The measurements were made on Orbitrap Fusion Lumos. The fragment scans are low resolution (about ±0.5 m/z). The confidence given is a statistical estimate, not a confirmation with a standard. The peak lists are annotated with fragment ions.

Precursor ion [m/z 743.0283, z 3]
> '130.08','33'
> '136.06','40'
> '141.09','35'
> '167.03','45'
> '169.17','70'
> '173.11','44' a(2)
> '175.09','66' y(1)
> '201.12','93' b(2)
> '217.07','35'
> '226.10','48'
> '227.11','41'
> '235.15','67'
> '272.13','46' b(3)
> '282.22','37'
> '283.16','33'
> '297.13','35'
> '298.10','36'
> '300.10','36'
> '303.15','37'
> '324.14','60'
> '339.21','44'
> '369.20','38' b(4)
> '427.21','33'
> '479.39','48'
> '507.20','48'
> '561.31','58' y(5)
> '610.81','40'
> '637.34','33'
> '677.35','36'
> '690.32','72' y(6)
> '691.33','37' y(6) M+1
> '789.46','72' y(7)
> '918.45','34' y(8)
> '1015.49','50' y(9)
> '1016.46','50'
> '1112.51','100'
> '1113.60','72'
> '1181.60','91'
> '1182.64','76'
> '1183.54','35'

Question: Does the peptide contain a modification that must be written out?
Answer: Yes, this peptide has phosphorylation on S13.

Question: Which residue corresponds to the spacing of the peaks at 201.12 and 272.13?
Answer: The gap comes to 71.01. The residue that fits is alanine (A), residue mass 71.04.

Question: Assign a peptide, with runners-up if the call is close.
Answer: AEAPAGPALGLPS[Phospho]PEVESGLER [99%]

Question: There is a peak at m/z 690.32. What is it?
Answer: Peak at m/z 690.32, assigned y(6): the last 6 residues (ESGLER), charge 1+.

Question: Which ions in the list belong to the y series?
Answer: y1, y5, y6, y7, y8 and y9.

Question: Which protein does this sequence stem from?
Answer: Nuclear cap-binding protein subunit 3 (Ncbp3, Q8BZR9), residues 13 to 34.